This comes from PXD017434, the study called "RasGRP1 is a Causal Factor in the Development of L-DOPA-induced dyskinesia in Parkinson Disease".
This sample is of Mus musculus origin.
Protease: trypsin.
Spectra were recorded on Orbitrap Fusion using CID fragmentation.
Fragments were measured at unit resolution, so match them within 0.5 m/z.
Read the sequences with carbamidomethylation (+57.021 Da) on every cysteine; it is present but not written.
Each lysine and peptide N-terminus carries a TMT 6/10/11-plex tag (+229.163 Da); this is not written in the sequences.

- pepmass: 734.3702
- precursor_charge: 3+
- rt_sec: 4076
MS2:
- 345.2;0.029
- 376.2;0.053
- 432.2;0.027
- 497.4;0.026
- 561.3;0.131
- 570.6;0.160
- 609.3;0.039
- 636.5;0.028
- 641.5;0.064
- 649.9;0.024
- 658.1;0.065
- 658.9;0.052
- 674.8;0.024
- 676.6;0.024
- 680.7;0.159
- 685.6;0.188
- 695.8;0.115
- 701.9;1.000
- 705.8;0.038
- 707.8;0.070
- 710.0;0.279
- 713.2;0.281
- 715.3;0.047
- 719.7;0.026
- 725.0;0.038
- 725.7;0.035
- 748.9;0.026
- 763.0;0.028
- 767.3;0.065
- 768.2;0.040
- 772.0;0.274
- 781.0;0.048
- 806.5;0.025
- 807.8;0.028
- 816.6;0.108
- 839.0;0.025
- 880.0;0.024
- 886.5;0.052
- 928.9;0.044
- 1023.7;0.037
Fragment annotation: 376.2 is y1 | 570.6 is y3 | 641.5 is y4 | 886.5 is y6 | 928.9 is y12++ | 345.2 is b1 | 781.0 is b9++ | 816.6 is b10++ | 806.5 is y11-H3PO4++ | 880.0 is y12-H3PO4++ | 561.3 is b3-H3PO4 | 609.3 is b7-H3PO4++ | 767.3 is b10-H3PO4++ | 772.0 is y10++ or b9-H2O++ | 701.9 is p-H3PO4+++
Match: DM[Oxidation]S[Phospho]PSKDNMAPPK
How sure: fairly high, 85%
Also possible: DM[Oxidation]SPS[Phospho]KDNMAPPK - very low, 10%
Positional isomers that this scan does not fully resolve.
Mods: oxidation on M2 and phosphorylation on S3
Chemical formula: C82[13C]12H157N19[15N]3O31PS2
Intensity explained: 55%
From protein: Capping protein inhibiting regulator of actin like (Cracdl, E9Q3M9)
Taxon: Mus musculus
Order not shown by the fragments: M2-D7, N8-M9